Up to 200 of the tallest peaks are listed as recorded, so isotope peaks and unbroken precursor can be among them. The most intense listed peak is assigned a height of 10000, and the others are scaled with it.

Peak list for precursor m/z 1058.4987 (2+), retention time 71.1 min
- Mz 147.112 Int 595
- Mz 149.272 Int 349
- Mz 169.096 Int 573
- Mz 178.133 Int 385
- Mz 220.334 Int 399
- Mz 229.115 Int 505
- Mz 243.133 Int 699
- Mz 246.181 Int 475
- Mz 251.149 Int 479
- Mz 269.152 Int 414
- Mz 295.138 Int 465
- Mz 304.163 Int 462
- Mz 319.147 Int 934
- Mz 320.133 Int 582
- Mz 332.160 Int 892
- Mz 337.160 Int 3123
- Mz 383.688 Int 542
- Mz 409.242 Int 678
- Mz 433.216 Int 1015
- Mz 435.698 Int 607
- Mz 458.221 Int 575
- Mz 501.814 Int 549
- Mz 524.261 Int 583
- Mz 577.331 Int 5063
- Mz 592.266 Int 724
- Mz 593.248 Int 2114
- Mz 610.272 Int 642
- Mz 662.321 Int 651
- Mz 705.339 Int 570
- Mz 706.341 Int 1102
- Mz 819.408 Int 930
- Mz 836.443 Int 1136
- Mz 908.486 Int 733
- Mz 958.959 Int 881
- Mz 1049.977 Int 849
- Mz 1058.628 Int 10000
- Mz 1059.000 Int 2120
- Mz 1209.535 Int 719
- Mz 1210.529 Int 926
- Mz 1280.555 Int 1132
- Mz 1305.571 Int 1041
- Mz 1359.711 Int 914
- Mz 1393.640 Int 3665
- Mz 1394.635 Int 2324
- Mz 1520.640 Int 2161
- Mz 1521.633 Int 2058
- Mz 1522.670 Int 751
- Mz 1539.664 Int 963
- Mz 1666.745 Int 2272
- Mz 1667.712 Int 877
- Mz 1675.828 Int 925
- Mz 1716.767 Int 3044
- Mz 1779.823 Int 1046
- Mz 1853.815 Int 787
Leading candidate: QAHLC[Carbamidomethyl]ILANNC[Carbamidomethyl]DEPAYVK (confidence 99%)
Mods: carbamidomethylation on C5 and carbamidomethylation on C11 | Elemental formula: C90H142N26O29S2 | Error: -2.3 ppm | Matched intensity: 55% | Bond coverage: 11 of 17 | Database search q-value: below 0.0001 | Neutral mass: 2114.983 Da | Residues the ladder does not order: Q1-A2, N9-E13, P14-A15
Ion assignments: 147.11 y1 | 169.10 internal-PA | 246.18 y2 | 251.15 internal-HL | 319.15 b3-H2O | 320.13 b3-NH3 | 332.16 internal-PAY | 337.16 b3 | 409.24 y3 | 433.22 b4-NH3 | 524.26 internal-HLC[Carbamidomethyl]I | 577.33 y5 | 592.27 b5-H2O | 593.25 b5-NH3 | 610.27 b5 | 705.34 b6-H2O | 706.34 b6-NH3 | 819.41 b7-NH3 | 836.44 b7 | 958.96 y16²⁺ | 1049.98 precursor-NH3²⁺ | 1209.54 y10 | 1210.53 y10 isotope | 1280.56 y11 | 1393.64 y12 | 1394.64 y12 isotope | 1539.66 b13 | 1666.75 y14 | 1779.82 y15 | 1853.82 b16-NH3

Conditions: Sample: Mytilus edulis. Sample details: material: digestive gland mitochondria; extract: phosphoprotein enrichment; treatment: hypoxia-reoxygenation (10 min anoxia, 15 min reoxygenation). The proteins were cleaved with trypsin. Analysis was carried out on Q Exactive.